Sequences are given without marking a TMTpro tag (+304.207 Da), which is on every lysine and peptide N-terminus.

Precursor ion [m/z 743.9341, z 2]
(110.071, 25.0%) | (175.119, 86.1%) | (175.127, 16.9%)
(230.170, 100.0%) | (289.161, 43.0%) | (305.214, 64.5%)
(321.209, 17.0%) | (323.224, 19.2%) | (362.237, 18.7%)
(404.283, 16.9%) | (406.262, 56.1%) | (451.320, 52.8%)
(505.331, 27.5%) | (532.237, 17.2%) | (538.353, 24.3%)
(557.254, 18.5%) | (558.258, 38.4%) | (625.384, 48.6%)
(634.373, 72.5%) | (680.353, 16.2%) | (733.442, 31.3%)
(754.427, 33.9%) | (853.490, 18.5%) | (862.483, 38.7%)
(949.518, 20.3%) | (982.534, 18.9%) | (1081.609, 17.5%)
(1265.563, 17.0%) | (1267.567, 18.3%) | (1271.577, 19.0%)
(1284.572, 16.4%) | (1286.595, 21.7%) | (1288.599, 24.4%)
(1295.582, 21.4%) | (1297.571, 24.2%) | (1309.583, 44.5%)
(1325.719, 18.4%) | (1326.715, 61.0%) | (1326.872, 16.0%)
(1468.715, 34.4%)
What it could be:
1) TVEVESSK: 0.99
Modifications: only the fixed ones; Elemental formula: C52[13C]14H113N11[15N]4O22; Calculated mass: 1485.8536 Da; Mass error: +0.1 ppm; Intensity explained: 41%; Bond coverage: 7 of 7; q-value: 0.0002; Protein's organism: Mus musculus; Stretches of unproven order: none
Assignments:
(110.071, 25.0%) [?] | (175.119, 86.1%) [?] | (175.127, 16.9%) [?]
(230.170, 100.0%) [?] | (289.161, 43.0%) [?] | (305.214, 64.5%) [intact tag]
(321.209, 17.0%) [?] | (323.224, 19.2%) [?] | (362.237, 18.7%) [?]
(404.283, 16.9%) [?] | (406.262, 56.1%) [b1] | (451.320, 52.8%) [y1]
(505.331, 27.5%) [b2] | (532.237, 17.2%) [?] | (538.353, 24.3%) [y2]
(557.254, 18.5%) [?] | (558.258, 38.4%) [?] | (625.384, 48.6%) [y3]
(634.373, 72.5%) [b3] | (680.353, 16.2%) [?] | (733.442, 31.3%) [b4]
(754.427, 33.9%) [y4] | (853.490, 18.5%) [y5] | (862.483, 38.7%) [b5]
(949.518, 20.3%) [b6] | (982.534, 18.9%) [y6] | (1081.609, 17.5%) [y7]
(1265.563, 17.0%) [?] | (1267.567, 18.3%) [?] | (1271.577, 19.0%) [?]
(1284.572, 16.4%) [?] | (1286.595, 21.7%) [?] | (1288.599, 24.4%) [?]
(1295.582, 21.4%) [?] | (1297.571, 24.2%) [?] | (1309.583, 44.5%) [?]
(1325.719, 18.4%) [?] | (1326.715, 61.0%) [?] | (1326.872, 16.0%) [?]
(1468.715, 34.4%) [?]

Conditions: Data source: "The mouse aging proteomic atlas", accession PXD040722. This one is from Mus musculus. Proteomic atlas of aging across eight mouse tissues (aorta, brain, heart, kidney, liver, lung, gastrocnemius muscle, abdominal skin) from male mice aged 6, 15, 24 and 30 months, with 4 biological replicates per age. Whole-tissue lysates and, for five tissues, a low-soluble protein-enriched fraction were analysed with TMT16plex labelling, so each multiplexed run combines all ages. The proteins underwent trypsin digestion. Measurements were performed with Orbitrap Fusion Lumos as the instrument.